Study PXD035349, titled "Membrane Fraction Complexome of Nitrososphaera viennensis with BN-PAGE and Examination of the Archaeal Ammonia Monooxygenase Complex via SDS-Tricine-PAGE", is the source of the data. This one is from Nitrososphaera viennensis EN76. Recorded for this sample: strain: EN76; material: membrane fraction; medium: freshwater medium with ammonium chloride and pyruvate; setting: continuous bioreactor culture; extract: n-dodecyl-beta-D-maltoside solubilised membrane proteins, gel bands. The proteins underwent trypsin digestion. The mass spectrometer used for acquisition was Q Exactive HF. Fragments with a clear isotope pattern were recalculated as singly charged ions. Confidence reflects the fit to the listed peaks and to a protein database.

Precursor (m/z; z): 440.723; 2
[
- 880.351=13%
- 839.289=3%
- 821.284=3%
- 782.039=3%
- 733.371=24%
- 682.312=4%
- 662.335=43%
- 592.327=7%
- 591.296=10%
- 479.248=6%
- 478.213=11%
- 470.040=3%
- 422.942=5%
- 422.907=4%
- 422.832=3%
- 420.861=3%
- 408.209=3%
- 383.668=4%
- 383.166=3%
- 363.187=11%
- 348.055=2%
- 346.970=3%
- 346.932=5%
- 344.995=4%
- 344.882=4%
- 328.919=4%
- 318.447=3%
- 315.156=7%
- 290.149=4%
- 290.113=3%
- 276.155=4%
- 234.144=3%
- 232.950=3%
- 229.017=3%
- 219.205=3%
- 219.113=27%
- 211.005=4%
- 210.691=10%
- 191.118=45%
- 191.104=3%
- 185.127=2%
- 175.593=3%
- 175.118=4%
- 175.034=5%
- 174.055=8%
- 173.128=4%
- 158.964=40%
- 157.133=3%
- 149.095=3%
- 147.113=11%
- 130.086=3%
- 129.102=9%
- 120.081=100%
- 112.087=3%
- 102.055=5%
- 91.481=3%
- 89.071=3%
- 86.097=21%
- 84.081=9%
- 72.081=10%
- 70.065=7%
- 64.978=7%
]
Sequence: FAALDSEK, probability 0.99
Elemental formula: C39H61N9O14; Monoisotopic mass: 879.4338 Da; Backbone bonds with an ion: 7 of 7; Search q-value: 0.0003; Observed mass: 879.431 Da
Peak identities:
[
- 880.351=13% "?"
- 839.289=3% "?"
- 821.284=3% "?"
- 782.039=3% "?"
- 733.371=24% "y7"
- 682.312=4% "?"
- 662.335=43% "y6"
- 592.327=7% "?"
- 591.296=10% "y5"
- 479.248=6% "?"
- 478.213=11% "y4"
- 470.040=3% "?"
- 422.942=5% "?"
- 422.907=4% "?"
- 422.832=3% "?"
- 420.861=3% "?"
- 408.209=3% "?"
- 383.668=4% "?"
- 383.166=3% "?"
- 363.187=11% "y3"
- 348.055=2% "?"
- 346.970=3% "?"
- 346.932=5% "?"
- 344.995=4% "?"
- 344.882=4% "?"
- 328.919=4% "?"
- 318.447=3% "?"
- 315.156=7% "?"
- 290.149=4% "b3"
- 290.113=3% "?"
- 276.155=4% "y2"
- 234.144=3% "?"
- 232.950=3% "?"
- 229.017=3% "?"
- 219.205=3% "?"
- 219.113=27% "b2"
- 211.005=4% "?"
- 210.691=10% "?"
- 191.118=45% "a2"
- 191.104=3% "?"
- 185.127=2% "int. AL"
- 175.593=3% "?"
- 175.118=4% "?"
- 175.034=5% "?"
- 174.055=8% "?"
- 173.128=4% "?"
- 158.964=40% "?"
- 157.133=3% "int. AL-CO"
- 149.095=3% "?"
- 147.113=11% "y1"
- 130.086=3% "y1-NH3"
- 129.102=9% "y1-H2O"
- 120.081=100% "immonium F"
- 112.087=3% "?"
- 102.055=5% "immonium E"
- 91.481=3% "?"
- 89.071=3% "?"
- 86.097=21% "immonium L/I"
- 84.081=9% "immonium K-NH3"
- 72.081=10% "?"
- 70.065=7% "?"
- 64.978=7% "?"
]